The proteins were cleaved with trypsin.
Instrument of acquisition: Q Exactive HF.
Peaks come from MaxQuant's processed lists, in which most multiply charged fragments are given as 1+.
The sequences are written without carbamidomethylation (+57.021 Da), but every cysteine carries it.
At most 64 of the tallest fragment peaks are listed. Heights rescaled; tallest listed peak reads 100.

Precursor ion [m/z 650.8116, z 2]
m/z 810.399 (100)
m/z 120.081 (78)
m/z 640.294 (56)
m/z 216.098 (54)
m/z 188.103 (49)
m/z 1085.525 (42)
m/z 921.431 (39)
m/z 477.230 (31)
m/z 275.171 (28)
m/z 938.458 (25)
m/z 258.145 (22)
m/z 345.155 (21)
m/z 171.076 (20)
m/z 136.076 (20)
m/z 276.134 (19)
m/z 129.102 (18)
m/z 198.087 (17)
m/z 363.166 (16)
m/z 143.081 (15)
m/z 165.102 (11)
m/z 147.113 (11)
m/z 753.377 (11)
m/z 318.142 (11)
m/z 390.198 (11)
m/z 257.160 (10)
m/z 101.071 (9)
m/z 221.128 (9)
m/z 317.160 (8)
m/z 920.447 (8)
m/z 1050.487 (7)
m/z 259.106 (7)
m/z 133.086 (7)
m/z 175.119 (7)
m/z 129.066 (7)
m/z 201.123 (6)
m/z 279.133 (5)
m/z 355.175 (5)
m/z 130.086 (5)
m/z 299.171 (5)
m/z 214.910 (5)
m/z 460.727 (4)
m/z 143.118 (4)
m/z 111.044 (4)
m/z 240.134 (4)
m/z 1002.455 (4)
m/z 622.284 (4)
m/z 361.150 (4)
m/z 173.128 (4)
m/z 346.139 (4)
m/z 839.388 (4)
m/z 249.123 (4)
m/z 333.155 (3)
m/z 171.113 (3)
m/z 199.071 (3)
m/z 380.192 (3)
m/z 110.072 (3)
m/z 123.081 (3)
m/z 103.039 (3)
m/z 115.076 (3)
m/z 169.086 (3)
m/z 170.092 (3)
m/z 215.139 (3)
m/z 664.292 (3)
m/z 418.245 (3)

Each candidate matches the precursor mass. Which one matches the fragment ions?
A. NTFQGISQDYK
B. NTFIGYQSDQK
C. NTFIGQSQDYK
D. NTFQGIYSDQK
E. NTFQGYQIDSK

D

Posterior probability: 99%
Peak identities: {"101.071": "imm(Q)", "120.081": "imm(F)", "129.102": "y1-H2O", "130.086": "y1-NH3", "136.076": "imm(Y)", "143.118": "internal GI-CO", "147.113": "y1", "171.113": "internal GI", "188.103": "a2", "198.087": "b2-H2O", "199.071": "b2-NH3", "216.098": "b2", "221.128": "internal TF-CO", "249.123": "internal TF", "257.160": "y2-H2O", "258.145": "y2-NH3", "275.171": "y2", "276.134": "internal FQ", "299.171": "internal QGI", "333.155": "internal FQG", "345.155": "b3-H2O", "346.139": "b3-NH3", "363.166": "b3", "390.198": "y3", "460.727": "y8-H2O++", "477.230": "y4", "622.284": "y5-H2O", "640.294": "y5", "753.377": "y6", "810.399": "y7", "920.447": "y8-H2O", "921.431": "y8-NH3", "938.458": "y8", "1085.525": "y9"}